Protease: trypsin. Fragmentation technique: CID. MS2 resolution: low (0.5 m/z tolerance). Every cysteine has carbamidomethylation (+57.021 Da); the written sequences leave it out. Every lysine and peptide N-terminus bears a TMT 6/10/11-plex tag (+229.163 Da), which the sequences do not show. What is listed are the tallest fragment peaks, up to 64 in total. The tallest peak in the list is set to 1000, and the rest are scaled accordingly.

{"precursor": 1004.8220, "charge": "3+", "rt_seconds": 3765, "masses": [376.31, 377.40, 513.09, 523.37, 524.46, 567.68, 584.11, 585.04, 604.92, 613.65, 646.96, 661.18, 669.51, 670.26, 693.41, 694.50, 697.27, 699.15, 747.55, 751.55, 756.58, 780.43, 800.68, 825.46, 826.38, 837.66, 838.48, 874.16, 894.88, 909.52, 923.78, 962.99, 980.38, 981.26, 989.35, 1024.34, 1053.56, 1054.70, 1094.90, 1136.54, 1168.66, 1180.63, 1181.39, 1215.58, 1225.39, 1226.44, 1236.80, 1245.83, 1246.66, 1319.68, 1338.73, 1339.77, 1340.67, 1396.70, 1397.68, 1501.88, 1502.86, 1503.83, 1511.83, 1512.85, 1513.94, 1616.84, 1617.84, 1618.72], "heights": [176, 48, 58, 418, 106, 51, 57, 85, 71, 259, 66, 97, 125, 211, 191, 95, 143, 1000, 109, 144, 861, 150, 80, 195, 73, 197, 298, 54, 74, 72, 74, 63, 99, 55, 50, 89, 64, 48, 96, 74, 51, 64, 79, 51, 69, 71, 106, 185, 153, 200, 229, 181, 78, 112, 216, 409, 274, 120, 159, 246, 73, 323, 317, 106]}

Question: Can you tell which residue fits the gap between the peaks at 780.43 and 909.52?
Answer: Gap of 129.09 observed, consistent with residue mass 129.04 for glutamate (E).

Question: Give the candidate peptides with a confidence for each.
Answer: PEGALQNNDGLYDPDCDESGLFK
Assignment confidence: 99%

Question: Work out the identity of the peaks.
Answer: {"y1": 376.31, "y1+i": 377.40, "y2": 523.37, "y2+i": 524.46, "b9^2": 585.04, "b11^2": 670.26, "y4": 693.41, "y4+i": 694.50, "b5": 697.27, "y10^2": 699.15, "y11-18^2": 747.55, "b12^2": 751.55, "y11^2": 756.58, "y5": 780.43, "b6": 825.46, "b6+i": 826.38, "y12^2": 837.66, "y6": 909.52, "y15^2": 980.38, "y7": 1024.34, "b8": 1053.56, "b8+i": 1054.70, "y17^2": 1094.90, "b9": 1168.66, "b21-18^2": 1236.80, "b21^2": 1245.83, "b11": 1338.73, "b11+i": 1339.77, "y10": 1396.70, "b12": 1501.88, "b12+i": 1502.86, "y11": 1511.83, "b13": 1616.84, "b13+i": 1617.84}

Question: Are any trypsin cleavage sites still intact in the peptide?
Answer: None present.

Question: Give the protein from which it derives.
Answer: Epithelial cell adhesion molecule (EPCAM, P16422), residues 84 to 106.

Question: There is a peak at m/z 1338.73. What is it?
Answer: m/z 1338.73 is labelled b11, which refers to the first 11 residues (PEGALQNNDGL), charge 1+.